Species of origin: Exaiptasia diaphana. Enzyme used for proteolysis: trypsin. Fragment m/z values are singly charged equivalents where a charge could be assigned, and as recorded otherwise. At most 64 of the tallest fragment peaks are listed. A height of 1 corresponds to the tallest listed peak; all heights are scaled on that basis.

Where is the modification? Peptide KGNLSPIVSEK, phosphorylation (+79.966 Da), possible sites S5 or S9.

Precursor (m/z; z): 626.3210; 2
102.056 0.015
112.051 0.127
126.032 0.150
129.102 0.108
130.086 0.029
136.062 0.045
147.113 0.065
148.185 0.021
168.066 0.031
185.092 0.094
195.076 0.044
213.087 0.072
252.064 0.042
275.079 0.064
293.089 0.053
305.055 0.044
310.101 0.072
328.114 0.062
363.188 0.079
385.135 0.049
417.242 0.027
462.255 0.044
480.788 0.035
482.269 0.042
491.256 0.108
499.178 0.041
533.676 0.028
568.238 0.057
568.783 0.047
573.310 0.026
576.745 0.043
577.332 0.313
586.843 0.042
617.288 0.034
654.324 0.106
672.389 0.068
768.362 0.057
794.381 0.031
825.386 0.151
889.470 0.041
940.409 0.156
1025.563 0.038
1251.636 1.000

The residue carrying it is S5: KGNLS[Phospho]PIVSEK. Ion evidence (y3 at 363.188, y4 at 462.255 and y6 at 672.389) fits S5, not S9.

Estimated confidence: 99%
Labelled peaks: y1 147.113; y3 363.188; y4 462.255; y6 672.389; b8 889.470; y1-18 129.102; y1-17 130.086; y10-98 1025.563; b5-98 482.269; prec-98(2+) 577.332; prec 1251.636; E immonium 102.056